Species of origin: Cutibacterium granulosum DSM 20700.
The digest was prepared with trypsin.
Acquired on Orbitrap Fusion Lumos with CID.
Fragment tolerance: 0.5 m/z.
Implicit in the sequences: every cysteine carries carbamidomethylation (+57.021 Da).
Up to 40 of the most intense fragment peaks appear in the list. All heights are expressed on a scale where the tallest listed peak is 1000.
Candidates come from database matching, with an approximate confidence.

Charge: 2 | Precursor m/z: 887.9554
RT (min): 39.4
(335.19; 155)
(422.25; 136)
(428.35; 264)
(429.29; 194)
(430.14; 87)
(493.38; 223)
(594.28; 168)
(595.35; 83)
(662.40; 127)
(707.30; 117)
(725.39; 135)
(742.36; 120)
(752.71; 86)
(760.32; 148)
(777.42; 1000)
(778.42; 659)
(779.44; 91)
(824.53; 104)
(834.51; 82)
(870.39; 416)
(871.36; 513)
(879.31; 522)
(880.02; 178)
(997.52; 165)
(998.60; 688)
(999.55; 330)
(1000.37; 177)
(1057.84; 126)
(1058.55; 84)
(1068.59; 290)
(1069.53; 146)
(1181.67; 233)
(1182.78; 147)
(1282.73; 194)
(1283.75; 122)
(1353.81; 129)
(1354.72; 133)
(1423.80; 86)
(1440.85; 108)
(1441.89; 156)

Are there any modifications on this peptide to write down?
None.

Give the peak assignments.
y3 335.19 | y4 422.25 | y5 493.38 | y6 594.28 | y10 998.60 | b4 428.35 | b6 662.40 | b7 777.42 | b8 834.51 | b9 997.52 | b10 1068.59 | b11 1181.67 | b12 1282.73 | b13 1353.81 | b14 1440.85 | b7-NH3 760.32 | b14-NH3 1423.80 | precursor-H2O^2 879.31 | y6 13C 595.35 | y10 13C 999.55 | b10 13C 1069.53 | b11 13C 1182.78 | b12 13C 1283.75 | b13 13C 1354.72

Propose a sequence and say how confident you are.
RTVASFDGYALTASSTK
Conf.: 0.99